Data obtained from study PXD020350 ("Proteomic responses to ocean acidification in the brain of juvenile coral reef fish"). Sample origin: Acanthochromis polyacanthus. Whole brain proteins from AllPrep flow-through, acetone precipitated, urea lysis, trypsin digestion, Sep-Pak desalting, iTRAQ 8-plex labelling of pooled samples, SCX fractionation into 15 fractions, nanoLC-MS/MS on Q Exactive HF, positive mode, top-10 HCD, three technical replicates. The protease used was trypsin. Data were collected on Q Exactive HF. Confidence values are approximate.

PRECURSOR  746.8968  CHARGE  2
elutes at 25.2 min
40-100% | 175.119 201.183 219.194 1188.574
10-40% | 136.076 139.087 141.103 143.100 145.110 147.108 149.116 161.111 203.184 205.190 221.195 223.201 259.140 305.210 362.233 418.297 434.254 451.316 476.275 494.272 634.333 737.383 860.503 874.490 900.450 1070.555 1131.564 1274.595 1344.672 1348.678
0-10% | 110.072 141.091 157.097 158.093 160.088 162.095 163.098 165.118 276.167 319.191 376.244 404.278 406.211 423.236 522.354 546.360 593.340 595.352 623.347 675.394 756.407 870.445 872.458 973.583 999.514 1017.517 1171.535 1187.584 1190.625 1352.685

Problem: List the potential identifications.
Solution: (itraq8)-GNFNYVAFTR, probability 0.99

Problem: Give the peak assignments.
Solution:
- y1 +R, 175.119
- y2 +T, 276.167
- y3 +F, 423.236
- y4 +A, 494.272
- y5 +V, 593.340
- y6 +Y, 756.407
- y7 +N, 870.445
- y8 +F, 1017.517
- y9 +N, 1131.564
- b1 +(itraq8)-G, 362.233
- b2 +N, 476.275
- b3 +F, 623.347
- b4 +N, 737.383
- b5 +Y, 900.450
- b6 +V, 999.514
- b7 +A, 1070.555
- y1-NH3, 158.093
- y2-NH3, 259.140
- y3-NH3, 406.211
- a3, 595.352
- a5, 872.458
- immonium Y, 136.076